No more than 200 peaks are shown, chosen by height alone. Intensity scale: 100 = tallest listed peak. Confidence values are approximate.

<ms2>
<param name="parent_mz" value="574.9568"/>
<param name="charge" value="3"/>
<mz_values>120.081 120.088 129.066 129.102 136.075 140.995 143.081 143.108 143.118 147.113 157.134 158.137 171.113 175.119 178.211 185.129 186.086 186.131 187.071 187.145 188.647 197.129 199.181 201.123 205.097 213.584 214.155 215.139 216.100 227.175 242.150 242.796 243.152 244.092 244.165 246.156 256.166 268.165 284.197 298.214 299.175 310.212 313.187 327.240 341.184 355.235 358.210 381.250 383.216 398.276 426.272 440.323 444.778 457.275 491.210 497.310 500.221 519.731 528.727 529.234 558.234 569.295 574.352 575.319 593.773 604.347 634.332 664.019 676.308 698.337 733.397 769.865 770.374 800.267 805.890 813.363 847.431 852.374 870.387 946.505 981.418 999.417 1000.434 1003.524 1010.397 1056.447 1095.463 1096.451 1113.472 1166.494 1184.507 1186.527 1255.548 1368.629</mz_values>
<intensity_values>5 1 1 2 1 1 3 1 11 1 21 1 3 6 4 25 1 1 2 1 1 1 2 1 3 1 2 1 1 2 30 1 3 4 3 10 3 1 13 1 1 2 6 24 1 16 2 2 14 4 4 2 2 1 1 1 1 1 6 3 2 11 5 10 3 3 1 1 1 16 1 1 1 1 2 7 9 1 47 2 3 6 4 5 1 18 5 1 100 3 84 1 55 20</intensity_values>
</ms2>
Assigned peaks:
ion	m/z
y1 +R	175.119
y2 +A	246.156
y3 +H	383.216
y4 +W	569.295
y5 +E	698.337
y6 +D	813.363
y7 +G	870.387
y8++ +E	500.221
y9 +G	1056.447
y9++	528.727
y10 +G	1113.472
y11 +A	1184.507
y12 +A	1255.548
y13 +L	1368.629
y15++ +GI	769.865
b2 +LA	185.129
b3 +G	242.150
b4 +I	355.235
y7-H2O	852.374
y8-H2O	981.418
y8-H2O++	491.210
y10-H2O	1095.463
y10-NH3	1096.451
y11-H2O	1166.494
y13-NH3++	676.308
a2	157.134
a3	214.155
a4	327.240
internal-AG	129.066
internal-AA	143.081
internal-GI-CO	143.118
internal-GI	171.113
internal-AGG	186.086
internal-GE	187.071
internal-IL-CO	199.181
internal-IL	227.175
internal-GGE	244.092
internal-LAA	256.166
internal-GIL	284.197
internal-ILA	298.214
internal-LAAG	313.187
a2 iso1	158.137
b2 iso1	186.131
b3 iso1	243.152
Candidate peptides:
1. LAGILAAGGEGDEWHAR - 0.99
Mods: none
Precursor error: +0.0 ppm
Organism: Trichoplusia ni
Neutral mass: 1721.849 Da
Residues the ladder does not order: L1-A2

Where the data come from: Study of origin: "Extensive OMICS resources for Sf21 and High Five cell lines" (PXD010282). The study's record names Spodoptera frugiperda and Trichoplusia ni. Sample conditions: strain: High Five; material: cells; extract: tryptic peptides, high pH reversed-phase prefractionated; method: MaxQuant Andromeda peak list, HCD FTMS. Proteolytic enzyme: trypsin. Note that fragments of known charge are reported as if singly charged.